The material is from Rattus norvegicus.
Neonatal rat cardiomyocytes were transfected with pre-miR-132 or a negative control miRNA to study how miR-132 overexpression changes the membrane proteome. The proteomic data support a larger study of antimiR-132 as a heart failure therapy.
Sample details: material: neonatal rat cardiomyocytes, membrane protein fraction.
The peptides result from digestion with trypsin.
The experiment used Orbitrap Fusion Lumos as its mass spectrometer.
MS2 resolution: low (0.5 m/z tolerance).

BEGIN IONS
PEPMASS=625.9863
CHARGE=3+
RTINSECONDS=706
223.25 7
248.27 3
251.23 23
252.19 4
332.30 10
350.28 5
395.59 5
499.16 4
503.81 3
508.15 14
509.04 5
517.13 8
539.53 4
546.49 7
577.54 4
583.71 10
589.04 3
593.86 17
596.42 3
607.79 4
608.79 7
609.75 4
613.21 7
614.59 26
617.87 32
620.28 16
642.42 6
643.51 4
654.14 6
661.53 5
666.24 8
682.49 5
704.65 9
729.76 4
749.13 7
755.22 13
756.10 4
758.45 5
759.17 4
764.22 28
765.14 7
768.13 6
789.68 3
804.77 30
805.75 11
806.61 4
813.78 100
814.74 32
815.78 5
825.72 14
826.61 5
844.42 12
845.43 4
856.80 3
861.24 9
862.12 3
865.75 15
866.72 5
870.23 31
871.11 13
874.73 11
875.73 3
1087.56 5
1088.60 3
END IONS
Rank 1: HLVYESDQDKDGKLTK
Probability: 0.99
Lower-ranked matches: none in contention
Assigned peaks: [(248.27, "y(2) +TK"), (546.49, "y(5) +GKL"), (661.53, "y(6) +D"), (789.68, "y(7) +K"), (517.13, "y(9)²⁺ +QD"), (617.87, "y(11)²⁺ +SD"), (682.49, "y(12)²⁺ +E"), (764.22, "y(13)²⁺ +Y"), (813.78, "y(14)²⁺ +V"), (870.23, "y(15)²⁺ +L"), (251.23, "b(2) +HL"), (350.28, "b(3) +V"), (642.42, "b(5) +YE"), (844.42, "b(7) +SD"), (1087.56, "b(9) +QD"), (666.24, "b(11)²⁺ +KD"), (758.45, "b(13)²⁺ +GK"), (865.75, "b(15)²⁺ +LT"), (332.30, "b(3)-H2O"), (223.25, "a(2)"), (620.28, "p-H2O³⁺"), (845.43, "b(7)+i"), (1088.60, "b(9)+i")]